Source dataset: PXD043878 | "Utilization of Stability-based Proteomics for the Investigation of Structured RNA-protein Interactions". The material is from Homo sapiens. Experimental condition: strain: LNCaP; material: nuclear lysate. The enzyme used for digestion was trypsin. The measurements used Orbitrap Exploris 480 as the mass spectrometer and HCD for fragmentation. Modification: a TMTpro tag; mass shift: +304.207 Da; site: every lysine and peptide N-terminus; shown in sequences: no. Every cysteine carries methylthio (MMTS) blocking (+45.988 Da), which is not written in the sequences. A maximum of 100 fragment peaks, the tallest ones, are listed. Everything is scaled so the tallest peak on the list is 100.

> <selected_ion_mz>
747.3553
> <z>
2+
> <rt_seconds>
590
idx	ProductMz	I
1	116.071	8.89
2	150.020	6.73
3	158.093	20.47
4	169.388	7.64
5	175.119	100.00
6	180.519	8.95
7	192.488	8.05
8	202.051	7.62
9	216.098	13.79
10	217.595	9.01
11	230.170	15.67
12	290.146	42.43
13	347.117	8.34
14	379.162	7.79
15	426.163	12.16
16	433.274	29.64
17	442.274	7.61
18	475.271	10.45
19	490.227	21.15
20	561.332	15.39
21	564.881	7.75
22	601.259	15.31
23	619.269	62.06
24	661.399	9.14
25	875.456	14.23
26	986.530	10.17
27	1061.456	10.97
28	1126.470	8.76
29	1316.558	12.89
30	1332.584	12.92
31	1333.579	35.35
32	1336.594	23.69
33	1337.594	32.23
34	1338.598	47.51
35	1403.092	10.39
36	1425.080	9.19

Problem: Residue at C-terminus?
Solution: R, arginine.

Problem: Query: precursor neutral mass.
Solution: A neutral mass of 1492.696 Da follows from (m/z − 1.00728) × 2.

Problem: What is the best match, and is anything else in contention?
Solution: QQQADEAEDR
Est. probability: 99%
Other contenders: none in contention

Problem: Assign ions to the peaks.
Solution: y1-NH3 158.09, y1 175.12, y2 290.15, b1 433.27, y4 490.23, b2 561.33, y5-H2O 601.26, y5 619.27, a3 661.40, b5 875.46, y9 1061.46

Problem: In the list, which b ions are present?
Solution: b1, b2 and b5.